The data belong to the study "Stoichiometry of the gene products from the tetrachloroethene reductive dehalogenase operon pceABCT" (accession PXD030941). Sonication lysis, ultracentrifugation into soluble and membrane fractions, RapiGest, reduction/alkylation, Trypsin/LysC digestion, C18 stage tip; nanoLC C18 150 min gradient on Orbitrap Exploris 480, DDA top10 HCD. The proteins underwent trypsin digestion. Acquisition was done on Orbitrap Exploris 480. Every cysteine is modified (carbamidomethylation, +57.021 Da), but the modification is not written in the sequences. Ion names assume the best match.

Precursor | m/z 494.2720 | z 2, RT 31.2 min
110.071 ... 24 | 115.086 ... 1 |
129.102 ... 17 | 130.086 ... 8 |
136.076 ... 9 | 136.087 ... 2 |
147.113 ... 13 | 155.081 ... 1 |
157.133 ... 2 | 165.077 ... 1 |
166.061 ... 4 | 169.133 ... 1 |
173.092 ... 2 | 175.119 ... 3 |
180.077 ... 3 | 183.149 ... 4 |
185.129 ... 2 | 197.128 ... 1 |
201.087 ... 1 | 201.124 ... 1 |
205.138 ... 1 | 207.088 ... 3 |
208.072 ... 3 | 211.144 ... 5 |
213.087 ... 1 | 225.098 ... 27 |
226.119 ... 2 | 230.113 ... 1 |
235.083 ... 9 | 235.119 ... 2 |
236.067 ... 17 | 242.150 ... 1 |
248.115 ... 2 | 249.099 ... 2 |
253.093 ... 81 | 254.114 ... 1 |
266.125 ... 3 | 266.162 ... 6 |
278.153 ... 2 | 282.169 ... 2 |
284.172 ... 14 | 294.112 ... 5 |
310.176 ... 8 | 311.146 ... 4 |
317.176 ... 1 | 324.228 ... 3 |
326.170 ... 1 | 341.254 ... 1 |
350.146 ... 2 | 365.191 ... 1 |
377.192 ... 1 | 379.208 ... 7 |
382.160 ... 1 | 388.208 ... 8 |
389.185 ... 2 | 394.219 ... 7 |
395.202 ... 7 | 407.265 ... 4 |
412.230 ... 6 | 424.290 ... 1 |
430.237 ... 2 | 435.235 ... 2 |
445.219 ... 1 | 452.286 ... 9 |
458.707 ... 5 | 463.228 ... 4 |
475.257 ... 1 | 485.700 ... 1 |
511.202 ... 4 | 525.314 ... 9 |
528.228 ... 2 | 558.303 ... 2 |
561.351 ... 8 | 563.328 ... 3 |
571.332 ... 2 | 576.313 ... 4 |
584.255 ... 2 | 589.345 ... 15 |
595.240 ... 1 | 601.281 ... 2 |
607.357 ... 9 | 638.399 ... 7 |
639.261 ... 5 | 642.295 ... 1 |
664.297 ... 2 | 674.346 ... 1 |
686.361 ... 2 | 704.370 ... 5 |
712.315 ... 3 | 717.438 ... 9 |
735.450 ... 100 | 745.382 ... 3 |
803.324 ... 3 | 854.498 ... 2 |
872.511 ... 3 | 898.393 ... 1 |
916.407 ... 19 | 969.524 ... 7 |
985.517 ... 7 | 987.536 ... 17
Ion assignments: 147.113 (y_1 +K), 284.172 (y_2 +H), 412.230 (y_3 +Q), 525.314 (y_4 +I), 638.399 (y_5 +L), 735.450 (y_6 +P), 872.511 (y_7 +H), 253.093 (b_2 +DH), 350.146 (b_3 +P), 463.228 (b_4 +L), 576.313 (b_5 +I), 704.370 (b_6 +Q), 129.102 (y_1-H2O), 130.086 (y_1-NH3), 266.162 (y_2-H2O), 394.219 (y_3-H2O), 395.202 (y_3-NH3), 235.083 (b_2-H2O), 445.219 (b_4-H2O), 558.303 (b_5-H2O), 686.361 (b_6-H2O), 225.098 (a_2), 435.235 (a_4), 987.536 (prec), 183.149 (PL-CO internal), 211.144 (PL internal), 235.119 (HP internal), 242.150 (IQ internal), 266.125 (QH internal), 324.228 (PLI internal), 379.208 (IQH internal), 452.286 (PLIQ internal), 589.345 (PLIQH internal), 110.071 (H immonium)
Interpretation: DHPLIQHK, 0.99
PTMs: none | Explained intensity: 66% | Cleavage: one end was not made by the enzyme